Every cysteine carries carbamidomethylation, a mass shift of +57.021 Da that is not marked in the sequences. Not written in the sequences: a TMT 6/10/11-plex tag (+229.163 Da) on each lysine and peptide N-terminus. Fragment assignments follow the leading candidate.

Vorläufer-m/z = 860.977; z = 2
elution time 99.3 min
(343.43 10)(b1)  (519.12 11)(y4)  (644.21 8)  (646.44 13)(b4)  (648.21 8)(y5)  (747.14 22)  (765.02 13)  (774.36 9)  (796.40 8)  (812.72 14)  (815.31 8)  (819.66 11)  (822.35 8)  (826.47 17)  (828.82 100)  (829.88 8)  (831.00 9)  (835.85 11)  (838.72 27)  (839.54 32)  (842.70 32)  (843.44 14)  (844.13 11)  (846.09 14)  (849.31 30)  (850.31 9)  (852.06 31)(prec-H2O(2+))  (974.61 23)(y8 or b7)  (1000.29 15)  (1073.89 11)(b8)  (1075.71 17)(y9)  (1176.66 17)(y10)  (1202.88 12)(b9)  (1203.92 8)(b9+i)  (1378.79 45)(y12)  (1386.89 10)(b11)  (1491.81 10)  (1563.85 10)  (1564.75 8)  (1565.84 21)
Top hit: ITTTTVQVELACR
Chance of being right: 99%
Also possible: nothing close
Mods: only the fixed ones | Molecular formula: C70[13C]4H130N19[15N]O24S | Calculated monoisotopic mass: 1719.9392 Da | Intensity explained: 31% | From protein: Cleavage and polyadenylation specificity factor subunit 2 (PAPYR_8341, A0ABQ8UDB7) | Precursor neutral mass: 1719.939 Da | Residues the ladder does not order: T5-V8, L10-A11, C12-R13

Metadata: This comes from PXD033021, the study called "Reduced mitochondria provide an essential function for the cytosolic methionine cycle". Derived from Paratrimastix pyriformis. Conditions of this sample: material: cells; tmt channels: differential centrifugation subcellular fractions (LOPIT). For digestion, trypsin was used. The mass spectrometer used was Orbitrap Fusion, with CID as the fragmentation method. Fragment m/z values are accurate only to about 0.5.